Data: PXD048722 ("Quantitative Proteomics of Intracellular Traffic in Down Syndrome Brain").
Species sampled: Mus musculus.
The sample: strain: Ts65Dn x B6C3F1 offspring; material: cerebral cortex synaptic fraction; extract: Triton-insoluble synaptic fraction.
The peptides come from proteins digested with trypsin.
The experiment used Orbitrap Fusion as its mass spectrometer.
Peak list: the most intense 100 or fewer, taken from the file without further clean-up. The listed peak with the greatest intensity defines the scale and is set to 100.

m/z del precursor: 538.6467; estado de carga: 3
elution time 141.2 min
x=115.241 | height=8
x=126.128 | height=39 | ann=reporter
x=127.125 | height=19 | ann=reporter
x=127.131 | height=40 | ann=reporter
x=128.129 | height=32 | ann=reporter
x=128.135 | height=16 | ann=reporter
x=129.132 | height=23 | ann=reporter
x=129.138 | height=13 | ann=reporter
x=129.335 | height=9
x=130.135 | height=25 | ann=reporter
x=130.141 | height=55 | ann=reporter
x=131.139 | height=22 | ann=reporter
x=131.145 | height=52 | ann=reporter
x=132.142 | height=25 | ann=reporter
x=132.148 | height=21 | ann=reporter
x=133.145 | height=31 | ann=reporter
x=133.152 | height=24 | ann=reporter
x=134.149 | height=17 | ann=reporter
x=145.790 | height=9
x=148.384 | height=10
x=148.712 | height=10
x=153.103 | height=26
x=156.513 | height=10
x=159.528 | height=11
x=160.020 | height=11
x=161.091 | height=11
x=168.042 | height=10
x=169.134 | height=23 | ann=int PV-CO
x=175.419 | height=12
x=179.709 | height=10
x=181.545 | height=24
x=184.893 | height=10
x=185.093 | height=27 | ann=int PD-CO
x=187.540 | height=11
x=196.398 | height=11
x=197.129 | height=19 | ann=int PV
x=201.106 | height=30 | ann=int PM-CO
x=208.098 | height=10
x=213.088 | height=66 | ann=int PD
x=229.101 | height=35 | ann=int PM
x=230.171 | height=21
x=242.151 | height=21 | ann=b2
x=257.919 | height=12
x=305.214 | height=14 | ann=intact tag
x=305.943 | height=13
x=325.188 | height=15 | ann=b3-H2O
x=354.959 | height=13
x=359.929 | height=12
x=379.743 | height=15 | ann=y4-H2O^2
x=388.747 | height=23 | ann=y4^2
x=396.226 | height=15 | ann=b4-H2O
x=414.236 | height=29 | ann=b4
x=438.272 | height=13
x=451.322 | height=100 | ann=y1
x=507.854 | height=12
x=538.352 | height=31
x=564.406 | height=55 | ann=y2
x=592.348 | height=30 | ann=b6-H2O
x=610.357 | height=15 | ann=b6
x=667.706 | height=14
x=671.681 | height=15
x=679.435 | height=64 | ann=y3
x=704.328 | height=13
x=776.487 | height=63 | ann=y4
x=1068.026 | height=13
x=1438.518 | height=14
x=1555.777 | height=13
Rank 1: LQTAPVPMPDLK(tmtpro)
Estimated probability: 99%
Other candidates: none in contention
Mods: a TMTpro tag on K12; Formula: C67[13C]7H125N15[15N]2O20S; Monoisotopic mass: 1612.9183 Da; Mass error: -0.0 ppm; Intensity explained: 73%; From protein: Microtubule-associated protein tau (Mapt, P10637); Species: Mus musculus; Order taken from the database: L1-Q2, T3-A4, P5-V6, P7-M8